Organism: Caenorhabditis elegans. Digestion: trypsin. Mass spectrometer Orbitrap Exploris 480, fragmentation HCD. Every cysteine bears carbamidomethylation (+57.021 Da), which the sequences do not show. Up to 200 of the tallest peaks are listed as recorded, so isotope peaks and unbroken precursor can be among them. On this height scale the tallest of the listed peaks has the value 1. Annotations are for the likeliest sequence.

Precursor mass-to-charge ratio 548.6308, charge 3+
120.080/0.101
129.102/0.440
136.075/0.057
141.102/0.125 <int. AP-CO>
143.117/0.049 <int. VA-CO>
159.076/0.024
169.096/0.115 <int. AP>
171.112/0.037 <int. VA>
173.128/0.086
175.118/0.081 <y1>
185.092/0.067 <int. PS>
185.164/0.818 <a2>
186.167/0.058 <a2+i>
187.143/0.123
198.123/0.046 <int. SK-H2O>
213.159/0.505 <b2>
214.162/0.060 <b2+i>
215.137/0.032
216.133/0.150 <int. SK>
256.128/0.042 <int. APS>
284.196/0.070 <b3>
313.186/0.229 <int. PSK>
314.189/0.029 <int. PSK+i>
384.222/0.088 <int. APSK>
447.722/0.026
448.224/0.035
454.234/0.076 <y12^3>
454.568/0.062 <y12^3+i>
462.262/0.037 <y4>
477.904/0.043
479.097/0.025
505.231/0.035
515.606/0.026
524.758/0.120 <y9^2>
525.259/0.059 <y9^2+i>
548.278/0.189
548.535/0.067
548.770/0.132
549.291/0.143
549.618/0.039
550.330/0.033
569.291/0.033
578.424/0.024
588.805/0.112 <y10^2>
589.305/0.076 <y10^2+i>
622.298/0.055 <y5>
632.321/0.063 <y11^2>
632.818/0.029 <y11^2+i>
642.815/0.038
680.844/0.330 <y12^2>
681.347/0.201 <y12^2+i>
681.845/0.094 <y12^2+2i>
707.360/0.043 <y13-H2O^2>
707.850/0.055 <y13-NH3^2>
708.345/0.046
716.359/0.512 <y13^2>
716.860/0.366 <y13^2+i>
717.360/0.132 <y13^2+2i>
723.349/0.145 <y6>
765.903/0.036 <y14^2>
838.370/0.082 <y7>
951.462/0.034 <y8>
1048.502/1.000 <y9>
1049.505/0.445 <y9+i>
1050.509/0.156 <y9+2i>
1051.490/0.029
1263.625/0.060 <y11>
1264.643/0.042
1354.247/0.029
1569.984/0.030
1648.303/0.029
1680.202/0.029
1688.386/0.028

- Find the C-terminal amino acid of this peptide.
  Arginine (R)

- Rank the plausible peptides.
  IVAPSKPLDTCSSIR 99%